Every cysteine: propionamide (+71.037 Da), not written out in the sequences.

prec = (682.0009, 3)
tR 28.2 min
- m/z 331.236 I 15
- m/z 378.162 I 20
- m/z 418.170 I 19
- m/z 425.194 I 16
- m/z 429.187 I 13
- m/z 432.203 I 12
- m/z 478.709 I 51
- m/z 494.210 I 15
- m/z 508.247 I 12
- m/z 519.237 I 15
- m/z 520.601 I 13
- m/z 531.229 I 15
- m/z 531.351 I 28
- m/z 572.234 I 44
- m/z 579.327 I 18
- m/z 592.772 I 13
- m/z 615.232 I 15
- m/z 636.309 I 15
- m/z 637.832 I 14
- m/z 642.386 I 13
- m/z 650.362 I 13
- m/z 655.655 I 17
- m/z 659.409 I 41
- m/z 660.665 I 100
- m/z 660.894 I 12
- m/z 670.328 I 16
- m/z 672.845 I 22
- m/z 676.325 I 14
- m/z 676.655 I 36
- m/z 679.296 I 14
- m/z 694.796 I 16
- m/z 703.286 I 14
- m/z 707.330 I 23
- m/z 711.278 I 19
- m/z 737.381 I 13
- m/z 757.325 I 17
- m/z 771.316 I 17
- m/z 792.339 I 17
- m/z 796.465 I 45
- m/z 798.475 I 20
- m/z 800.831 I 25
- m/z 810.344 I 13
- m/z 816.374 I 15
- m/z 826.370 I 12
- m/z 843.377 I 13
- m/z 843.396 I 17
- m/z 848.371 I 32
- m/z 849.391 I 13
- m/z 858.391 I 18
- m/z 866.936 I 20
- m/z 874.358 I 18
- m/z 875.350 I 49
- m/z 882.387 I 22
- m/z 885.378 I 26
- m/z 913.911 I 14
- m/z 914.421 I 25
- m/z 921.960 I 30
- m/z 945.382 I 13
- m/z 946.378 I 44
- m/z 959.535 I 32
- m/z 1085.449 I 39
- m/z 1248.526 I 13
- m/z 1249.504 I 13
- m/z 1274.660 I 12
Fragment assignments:
331.236,y3+
531.351,y5+
659.409,y6+
796.465,y7+
959.535,y8+
672.845,y12++
866.936,y15++
636.309,y16+++
425.194,b3+
572.234,b4+
771.316,b6+
885.378,b7+
478.709,b8++
1085.449,b9+
1248.526,b10+
757.325,b12++
800.831,b13++
913.911,b15++
642.386,y6-NH3+
707.330,b6-CH4SO+
848.371,b14-H2O++
660.665,precursor-CH4SO+++
676.325,precursor-NH3+++
429.187,int(YHQ)
Proposed peptide: HCIM(+15.99)QANAEYHQSILAK
Confidence in the match: almost certain, 99%
Alternative assignments: nothing close
Modified residues: oxidation on M4
Monoisotopic mass: 2042.9666 Da
Precursor error: +7.0 ppm
Matched intensity: 48%
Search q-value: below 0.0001
From protein: Programmed cell death 6-interacting protein (PDCD6IP, Q8WUM4)
Position in protein: 249-265
Residues the ladder does not order: A16-K17

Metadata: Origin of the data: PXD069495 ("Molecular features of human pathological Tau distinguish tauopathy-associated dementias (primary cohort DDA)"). The sample analysed here came from Homo sapiens. Experimental condition: material: cerebral cortex; clinical group: chronic traumatic encephalopathy; extract: sarkosyl-insoluble fraction. Protease used: trypsin. The instrument in this experiment was timsTOF Pro.